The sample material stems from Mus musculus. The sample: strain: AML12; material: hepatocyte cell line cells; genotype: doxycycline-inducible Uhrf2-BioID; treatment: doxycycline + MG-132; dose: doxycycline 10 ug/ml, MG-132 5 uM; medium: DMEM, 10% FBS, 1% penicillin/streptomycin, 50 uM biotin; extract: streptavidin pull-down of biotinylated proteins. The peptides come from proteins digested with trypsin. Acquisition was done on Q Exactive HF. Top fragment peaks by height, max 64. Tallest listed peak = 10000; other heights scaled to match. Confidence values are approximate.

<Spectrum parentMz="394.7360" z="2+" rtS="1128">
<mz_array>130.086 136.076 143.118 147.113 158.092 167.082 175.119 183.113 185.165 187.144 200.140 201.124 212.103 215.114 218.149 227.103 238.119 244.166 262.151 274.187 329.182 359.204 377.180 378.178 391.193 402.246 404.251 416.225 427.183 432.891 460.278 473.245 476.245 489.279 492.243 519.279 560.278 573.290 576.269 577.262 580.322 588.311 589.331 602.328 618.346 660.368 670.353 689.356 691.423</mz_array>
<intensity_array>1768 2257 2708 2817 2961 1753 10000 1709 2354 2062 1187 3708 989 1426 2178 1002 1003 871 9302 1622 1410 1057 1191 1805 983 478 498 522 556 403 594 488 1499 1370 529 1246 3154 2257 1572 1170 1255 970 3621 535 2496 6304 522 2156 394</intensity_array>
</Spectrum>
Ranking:
1) KALVDSR: very high, 99%
Formula: C33H61N11O11
Theoretical neutral mass: 787.4552 Da
Error: +2.8 ppm
Intensity explained: 40%
Backbone bonds with an ion: 6 of 6
Source protein: Paternally-expressed gene 3 protein (Peg3, Q3URU2)
Organism: Mus musculus
Observed mass: 787.457 Da
Assigned peaks: [(175.119, "y1"), (262.151, "y2"), (377.180, "y3"), (476.245, "y4"), (589.331, "y5"), (660.368, "y6"), (200.140, "b2"), (158.092, "y1-NH3"), (183.113, "b2-NH3")]